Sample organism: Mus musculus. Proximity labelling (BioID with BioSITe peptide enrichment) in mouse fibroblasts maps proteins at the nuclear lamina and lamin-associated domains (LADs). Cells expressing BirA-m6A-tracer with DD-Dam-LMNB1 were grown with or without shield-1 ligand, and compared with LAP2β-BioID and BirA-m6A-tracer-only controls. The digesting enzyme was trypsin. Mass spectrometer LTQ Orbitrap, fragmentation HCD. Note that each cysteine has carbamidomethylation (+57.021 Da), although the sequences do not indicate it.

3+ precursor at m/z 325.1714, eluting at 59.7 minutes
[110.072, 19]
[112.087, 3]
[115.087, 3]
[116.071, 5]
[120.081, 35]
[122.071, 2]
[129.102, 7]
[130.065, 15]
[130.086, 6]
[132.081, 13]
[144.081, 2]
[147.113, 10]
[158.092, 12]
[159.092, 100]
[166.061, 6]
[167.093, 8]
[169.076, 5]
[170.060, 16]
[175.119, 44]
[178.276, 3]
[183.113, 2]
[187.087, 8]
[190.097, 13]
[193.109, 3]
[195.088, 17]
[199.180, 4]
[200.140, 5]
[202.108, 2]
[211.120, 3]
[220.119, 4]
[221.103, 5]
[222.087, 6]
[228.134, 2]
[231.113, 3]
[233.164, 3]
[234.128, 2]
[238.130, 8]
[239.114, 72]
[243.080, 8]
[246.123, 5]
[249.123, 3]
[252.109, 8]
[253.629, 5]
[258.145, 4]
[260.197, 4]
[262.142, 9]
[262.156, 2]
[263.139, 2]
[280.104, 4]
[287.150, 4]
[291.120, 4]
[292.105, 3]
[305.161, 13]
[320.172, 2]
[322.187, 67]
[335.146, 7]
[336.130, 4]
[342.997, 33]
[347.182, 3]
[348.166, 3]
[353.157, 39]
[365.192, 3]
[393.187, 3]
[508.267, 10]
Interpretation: THNLWFR - 95%
PTMs: none | Elemental formula: C46H64N14O10 | Share of listed intensity explained: 62% | Taxon: Mus musculus | Measured neutral mass: 972.492 Da | Residues the ladder does not order: T1-H2
Peaks accounted for:
m/z 159.092: imm(W)
m/z 239.114: b2
m/z 322.187: y2
m/z 175.119: y1
m/z 353.157: b3
m/z 120.081: imm(F)
m/z 110.072: imm(H)
m/z 305.161: y2-NH3
m/z 158.092: y1-NH3
m/z 508.267: y3
m/z 252.109: internal HN
m/z 335.146: b3-H2O
m/z 221.103: b2-H2O
m/z 200.140: internal NL-CO
m/z 246.123: y3-NH3^2+
m/z 336.130: b3-NH3
m/z 112.087: imm(R-NH3)
m/z 365.192: internal HNL
m/z 211.120: a2
m/z 228.134: internal NL